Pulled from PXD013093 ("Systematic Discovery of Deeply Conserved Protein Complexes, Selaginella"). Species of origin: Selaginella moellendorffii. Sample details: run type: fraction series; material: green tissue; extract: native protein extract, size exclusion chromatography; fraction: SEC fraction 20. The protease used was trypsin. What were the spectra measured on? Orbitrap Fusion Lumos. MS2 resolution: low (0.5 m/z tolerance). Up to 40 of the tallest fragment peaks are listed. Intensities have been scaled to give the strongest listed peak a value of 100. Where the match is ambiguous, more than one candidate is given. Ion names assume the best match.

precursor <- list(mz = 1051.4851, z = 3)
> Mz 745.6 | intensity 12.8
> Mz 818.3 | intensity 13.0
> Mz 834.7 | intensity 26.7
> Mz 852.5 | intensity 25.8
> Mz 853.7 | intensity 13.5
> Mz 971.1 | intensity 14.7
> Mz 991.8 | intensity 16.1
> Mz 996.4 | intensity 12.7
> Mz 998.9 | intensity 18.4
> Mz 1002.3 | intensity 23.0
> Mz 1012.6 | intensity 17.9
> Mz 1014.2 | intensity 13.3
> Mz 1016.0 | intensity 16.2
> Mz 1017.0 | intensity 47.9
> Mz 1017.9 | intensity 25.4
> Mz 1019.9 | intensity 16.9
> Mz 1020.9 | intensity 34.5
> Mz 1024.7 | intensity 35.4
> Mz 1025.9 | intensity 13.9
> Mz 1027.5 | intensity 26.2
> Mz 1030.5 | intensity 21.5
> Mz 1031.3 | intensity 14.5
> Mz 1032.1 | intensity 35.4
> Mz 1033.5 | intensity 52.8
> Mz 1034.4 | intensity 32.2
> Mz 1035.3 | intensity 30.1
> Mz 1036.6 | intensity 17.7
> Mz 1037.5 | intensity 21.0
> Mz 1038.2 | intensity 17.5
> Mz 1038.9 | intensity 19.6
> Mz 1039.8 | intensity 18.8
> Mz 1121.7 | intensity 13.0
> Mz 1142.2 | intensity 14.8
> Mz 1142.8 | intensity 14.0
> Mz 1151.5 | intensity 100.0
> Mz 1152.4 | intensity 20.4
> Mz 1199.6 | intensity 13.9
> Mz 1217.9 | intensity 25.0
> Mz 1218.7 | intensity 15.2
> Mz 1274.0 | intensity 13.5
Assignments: 1033.5 [y11], 818.3 [y18++], 853.7 [y19++], 1151.5 [y26++], 852.5 [b9], 1121.7 [b12], 1199.6 [y13-H2O], 1034.4 [y11 isotope]
Best candidate: SASFGDESAPATPTGAASSVGSPSSMAGSPGTTPK, 60%